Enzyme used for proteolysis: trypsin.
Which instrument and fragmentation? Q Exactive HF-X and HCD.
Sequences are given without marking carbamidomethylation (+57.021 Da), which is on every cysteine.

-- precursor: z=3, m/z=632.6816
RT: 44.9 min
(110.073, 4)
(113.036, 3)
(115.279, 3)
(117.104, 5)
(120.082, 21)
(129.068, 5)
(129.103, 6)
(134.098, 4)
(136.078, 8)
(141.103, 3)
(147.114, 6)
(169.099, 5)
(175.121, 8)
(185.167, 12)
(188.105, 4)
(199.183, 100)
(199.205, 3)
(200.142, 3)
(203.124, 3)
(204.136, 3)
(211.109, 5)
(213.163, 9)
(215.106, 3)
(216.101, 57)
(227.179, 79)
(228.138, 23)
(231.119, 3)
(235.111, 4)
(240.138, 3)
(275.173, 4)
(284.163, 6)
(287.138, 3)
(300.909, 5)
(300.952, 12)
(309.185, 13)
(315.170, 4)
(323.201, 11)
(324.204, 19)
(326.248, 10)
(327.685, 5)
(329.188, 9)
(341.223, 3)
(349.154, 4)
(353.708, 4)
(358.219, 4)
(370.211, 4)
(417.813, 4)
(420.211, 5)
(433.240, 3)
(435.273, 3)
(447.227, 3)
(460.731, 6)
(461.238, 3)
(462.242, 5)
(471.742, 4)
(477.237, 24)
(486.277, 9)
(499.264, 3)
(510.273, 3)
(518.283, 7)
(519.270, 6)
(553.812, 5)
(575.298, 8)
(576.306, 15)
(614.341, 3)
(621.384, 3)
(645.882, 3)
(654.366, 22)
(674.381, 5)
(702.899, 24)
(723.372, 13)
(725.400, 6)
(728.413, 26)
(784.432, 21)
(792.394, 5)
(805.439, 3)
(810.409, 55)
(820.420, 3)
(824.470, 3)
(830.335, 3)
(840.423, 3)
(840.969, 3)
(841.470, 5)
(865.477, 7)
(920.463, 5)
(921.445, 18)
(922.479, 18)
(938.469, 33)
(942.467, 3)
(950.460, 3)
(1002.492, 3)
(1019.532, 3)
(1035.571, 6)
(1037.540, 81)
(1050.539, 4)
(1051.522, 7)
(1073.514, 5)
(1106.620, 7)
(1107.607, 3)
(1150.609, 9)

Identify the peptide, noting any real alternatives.
TNIYGGAIALGHPIGASGAR
Certainty: 99%
Other contenders: -

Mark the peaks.
imm H: 110.073
imm Y: 136.078
y(1): 175.121
a(2): 188.105
b(2): 216.101
int(ASGA): 287.138
b(3): 329.188
int(YGGA): 349.154
y(9)++: 433.240
y(11)++: 518.283
y(12)++: 553.812
b(12)-NH3++: 576.306
y(7)-NH3: 614.341
y(14)++: 645.882
y(15)++: 674.381
y(16)++: 702.899
y(8): 728.413
y(17)++: 784.432
y(18)++: 840.969
y(18)++ M+1: 841.470
y(9): 865.477
y(10): 922.479
y(11): 1035.571
y(12): 1106.620
b(12)-H2O: 1150.609
Further peaks fit a co-eluting peptide: IIVQSFVGGTDK, 2+, precursor 632.36. Ions: y(1) 147.114, b(2) 227.179, b(3) 326.248, y(4) 420.211, y(5) 477.237, y(7) 723.372, y(8) 810.409, y(9) 938.469, y(10) 1037.540